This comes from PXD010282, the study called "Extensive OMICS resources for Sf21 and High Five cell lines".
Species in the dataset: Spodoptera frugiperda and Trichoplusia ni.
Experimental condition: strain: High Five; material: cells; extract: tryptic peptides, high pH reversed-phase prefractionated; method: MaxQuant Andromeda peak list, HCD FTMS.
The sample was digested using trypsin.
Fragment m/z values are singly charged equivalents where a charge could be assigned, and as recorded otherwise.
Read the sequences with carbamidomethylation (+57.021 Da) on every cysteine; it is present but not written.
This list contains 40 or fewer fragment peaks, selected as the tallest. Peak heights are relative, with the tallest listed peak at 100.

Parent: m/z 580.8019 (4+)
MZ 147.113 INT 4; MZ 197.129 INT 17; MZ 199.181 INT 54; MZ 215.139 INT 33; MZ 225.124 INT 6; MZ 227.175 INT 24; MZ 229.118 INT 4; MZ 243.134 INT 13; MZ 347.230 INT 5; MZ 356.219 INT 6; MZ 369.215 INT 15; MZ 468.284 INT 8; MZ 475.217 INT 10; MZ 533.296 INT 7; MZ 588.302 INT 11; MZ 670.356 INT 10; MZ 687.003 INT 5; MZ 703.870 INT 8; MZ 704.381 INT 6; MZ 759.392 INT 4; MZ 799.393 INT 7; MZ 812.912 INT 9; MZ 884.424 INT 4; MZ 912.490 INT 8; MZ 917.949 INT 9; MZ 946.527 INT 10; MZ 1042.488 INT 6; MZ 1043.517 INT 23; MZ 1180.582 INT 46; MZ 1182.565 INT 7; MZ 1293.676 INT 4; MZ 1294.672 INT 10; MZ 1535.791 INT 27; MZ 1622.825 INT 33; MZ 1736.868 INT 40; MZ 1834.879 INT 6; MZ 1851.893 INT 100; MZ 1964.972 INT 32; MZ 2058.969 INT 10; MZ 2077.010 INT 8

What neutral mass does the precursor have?
2319.178 Da, the result of (m/z minus 1.00728) times 4.

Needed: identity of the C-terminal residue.
The residue is lysine (K).

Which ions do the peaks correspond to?
147.113  y1 +K
347.230  y3 +SL
533.296  y5 +GE
670.356  y6 +H
799.393  y7 +E
912.490  y8 +L
1043.517  y9 +M
1180.582  y10 +H
1293.676  y11 +L
703.870  y12^2 +L
1535.791  y13 +E
1622.825  y14 +S
1736.868  y15 +N
1851.893  y16 +D
1964.972  y17 +I
227.175  b2 +LL
356.219  b3 +E
759.392  y13-H2O^2
1834.879  y16-NH3
917.949  y16-NH3^2
2077.010  y18-NH3
199.181  a2
215.139  int. LE-CO
225.124  int. LE-H2O
229.118  int. ID
243.134  int. LE

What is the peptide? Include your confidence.
LLEIDNSELLHMLEHGESLK
Probability: 99%

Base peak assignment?
For m/z 1851.893, the assignment is y16: the last 16 residues (DNSELLHMLEHGESLK), charge 1+.